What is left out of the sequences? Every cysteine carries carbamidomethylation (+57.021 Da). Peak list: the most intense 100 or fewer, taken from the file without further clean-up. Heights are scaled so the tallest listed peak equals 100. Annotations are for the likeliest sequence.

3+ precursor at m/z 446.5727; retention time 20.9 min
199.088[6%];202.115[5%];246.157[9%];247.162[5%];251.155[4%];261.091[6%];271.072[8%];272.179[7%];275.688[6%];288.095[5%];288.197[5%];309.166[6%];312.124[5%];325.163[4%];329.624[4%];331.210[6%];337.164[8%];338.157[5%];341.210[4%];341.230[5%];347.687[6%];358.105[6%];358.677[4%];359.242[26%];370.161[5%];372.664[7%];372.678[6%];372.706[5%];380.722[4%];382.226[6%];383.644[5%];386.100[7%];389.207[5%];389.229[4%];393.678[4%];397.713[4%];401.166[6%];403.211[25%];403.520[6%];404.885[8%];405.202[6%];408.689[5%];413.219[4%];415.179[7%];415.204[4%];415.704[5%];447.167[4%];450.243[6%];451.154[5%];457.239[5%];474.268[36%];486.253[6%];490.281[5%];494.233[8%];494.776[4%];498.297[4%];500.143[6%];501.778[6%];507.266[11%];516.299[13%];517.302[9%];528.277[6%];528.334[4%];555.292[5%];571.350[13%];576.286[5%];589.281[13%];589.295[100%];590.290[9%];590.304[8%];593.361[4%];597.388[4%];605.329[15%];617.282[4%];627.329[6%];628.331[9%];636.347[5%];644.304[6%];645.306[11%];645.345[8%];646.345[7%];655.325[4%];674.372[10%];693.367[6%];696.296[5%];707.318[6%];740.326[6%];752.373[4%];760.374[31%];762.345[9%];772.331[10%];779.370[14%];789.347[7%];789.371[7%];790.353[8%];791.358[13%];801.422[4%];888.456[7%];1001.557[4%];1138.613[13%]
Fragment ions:
m/z 403.211: y3
m/z 516.299: y4
m/z 645.345: y5
m/z 760.374: y6
m/z 888.456: y7
m/z 1001.557: y8
m/z 1138.613: y9
m/z 605.329: y10²⁺
m/z 337.164: b4
m/z 450.243: b5
m/z 693.367: b7
m/z 627.329: y5-H2O
m/z 309.166: a4
m/z 517.302: y4 isotope
m/z 646.345: y5 isotope
Best candidate: GAAHLKDELMPR
Match probability: 0.99
Elemental formula: C57H96N18O17S; Protein: Argininosuccinate synthase (argG, Q57FU2); Protein positions: 302-313; Measured neutral mass: 1336.696 Da

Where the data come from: Organism(s): Brucella abortus. Experimental condition: material: cell lysate; extract: Strep-tag affinity pull-down of MpcA (MagStrep XT beads). The digestion used trypsin. The peptides were measured on timsTOF Pro.